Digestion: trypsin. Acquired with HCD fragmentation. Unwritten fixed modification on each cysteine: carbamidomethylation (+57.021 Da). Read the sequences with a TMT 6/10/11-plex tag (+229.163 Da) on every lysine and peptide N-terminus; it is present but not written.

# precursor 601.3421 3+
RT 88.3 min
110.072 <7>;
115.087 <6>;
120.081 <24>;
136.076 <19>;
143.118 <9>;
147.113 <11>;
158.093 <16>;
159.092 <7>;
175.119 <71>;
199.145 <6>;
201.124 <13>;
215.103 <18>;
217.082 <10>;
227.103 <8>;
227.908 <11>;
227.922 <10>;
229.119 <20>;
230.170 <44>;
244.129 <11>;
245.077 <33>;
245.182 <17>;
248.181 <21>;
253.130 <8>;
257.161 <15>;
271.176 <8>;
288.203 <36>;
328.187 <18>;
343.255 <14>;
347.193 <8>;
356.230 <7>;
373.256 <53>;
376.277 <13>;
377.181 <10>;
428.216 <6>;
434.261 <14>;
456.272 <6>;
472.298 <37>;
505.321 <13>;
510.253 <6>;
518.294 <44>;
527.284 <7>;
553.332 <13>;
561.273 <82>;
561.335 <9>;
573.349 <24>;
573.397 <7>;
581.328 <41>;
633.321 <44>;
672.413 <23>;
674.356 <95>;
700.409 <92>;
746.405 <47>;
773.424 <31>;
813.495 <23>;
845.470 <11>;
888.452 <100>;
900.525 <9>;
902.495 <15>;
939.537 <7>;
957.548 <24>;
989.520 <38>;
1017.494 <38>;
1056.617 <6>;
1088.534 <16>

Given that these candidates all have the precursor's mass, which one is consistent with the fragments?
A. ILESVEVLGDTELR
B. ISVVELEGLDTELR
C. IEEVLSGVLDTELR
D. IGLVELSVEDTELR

C
Count of matched b and y ions: 8 for A, 7 for B, 15 for C and 5 for D.

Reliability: 99%
Explained peaks:
y1-NH3: 158.093
y1: 175.119
cleaved tag: 230.170
internal-SGV: 244.129
y2-NH3: 271.176
y2: 288.203
internal-VLD: 328.187
b1: 343.255
b2: 472.298
y4: 518.294
a3: 573.349
y5: 633.321
a4: 672.413
b4: 700.409
y6: 746.405
b5: 813.495
y7: 845.470
b6: 900.525
y8: 902.495
b7-H2O: 939.537
b7: 957.548
y9: 989.520
b8: 1056.617